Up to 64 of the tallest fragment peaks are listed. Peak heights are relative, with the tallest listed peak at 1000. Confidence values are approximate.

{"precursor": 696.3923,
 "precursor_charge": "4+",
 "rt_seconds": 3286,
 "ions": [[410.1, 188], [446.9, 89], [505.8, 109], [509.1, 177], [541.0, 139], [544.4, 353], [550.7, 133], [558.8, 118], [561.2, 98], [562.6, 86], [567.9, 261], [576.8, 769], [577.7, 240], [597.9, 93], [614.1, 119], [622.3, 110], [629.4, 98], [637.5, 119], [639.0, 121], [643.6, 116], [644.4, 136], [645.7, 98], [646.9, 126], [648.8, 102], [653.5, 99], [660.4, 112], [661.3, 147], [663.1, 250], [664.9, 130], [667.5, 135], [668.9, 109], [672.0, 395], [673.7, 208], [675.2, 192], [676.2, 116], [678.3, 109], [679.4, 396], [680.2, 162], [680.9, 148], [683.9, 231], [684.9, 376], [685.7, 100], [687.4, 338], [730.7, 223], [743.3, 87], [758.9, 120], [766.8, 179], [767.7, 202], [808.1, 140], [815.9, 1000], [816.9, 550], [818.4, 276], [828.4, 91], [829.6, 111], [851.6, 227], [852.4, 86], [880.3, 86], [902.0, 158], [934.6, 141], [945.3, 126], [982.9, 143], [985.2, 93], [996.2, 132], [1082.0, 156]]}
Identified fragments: none made
First choice: no reliable match

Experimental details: Protease for the digest: trypsin. Fragmentation used: CID. Low-resolution MS/MS; allow 0.5 m/z on fragment masses.